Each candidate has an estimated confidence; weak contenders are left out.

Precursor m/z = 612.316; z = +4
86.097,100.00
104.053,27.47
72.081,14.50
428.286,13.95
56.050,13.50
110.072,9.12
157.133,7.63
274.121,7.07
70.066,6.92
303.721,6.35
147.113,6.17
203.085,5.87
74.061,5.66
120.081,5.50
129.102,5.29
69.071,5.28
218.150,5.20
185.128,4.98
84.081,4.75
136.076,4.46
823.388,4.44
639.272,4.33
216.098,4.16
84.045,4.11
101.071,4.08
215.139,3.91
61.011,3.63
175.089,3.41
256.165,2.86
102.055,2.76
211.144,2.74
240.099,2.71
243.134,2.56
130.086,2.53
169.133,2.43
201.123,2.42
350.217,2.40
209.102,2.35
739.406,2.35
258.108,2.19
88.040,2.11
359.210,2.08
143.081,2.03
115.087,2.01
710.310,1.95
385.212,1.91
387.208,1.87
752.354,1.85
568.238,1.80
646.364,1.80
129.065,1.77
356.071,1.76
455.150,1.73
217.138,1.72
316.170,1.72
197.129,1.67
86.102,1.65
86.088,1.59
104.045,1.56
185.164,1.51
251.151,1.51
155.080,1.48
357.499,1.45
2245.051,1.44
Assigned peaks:
ion	m/z
y1 +K	147.113
y1++	74.061
y2 +A	218.150
y4 +PL	428.286
y7 +SSH	739.406
b2 +IS	201.123
b5 +DHD	568.238
b6 +A	639.272
b7 +L	752.354
b8 +A	823.388
y1-H2O	129.102
y1-NH3	130.086
AA-CO internal	115.087
AA internal	143.081
AL-CO internal	157.133
MA-CO internal	175.089
AL internal	185.128
MA internal	203.085
PL internal	211.144
LE-CO internal	215.139
QS internal	216.098
EQ-H2O internal	240.099
LE internal	243.134
ALA internal	256.165
EQ internal	258.108
MAA internal	274.121
AIM internal	316.170
AIMA internal	387.208
SDHD internal	455.150
P immonium	70.066
E-H2O immonium	84.045
K-NH3 immonium	84.081
L/I immonium	86.097
D immonium	88.040
Q immonium	101.071
E immonium	102.055
M immonium	104.053
H immonium	110.072
ID: ISDHDALAIMAALEQQSSHPLAK [0.90]
Modified residues: none; Chemical formula: C105H172N30O35S; Matched intensity: 76%; Bonds covered: 9 of 22; Observed mass: 2445.235 Da; Residues the ladder does not order: I1-S2, D3-D5, I9-Q16, S17-H19, P20-L21

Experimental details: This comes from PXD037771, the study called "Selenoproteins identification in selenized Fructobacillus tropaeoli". The analysed material came from Fructobacillus tropaeoli. Conditions of this sample: strain: CRL 2034; material: cell-free extract; medium: MRSf; time: 24 h growth; extract: size-exclusion chromatography selenium peak fraction, trypsin digest. The digestion used trypsin. Run on Q Exactive HF, fragmented with HCD.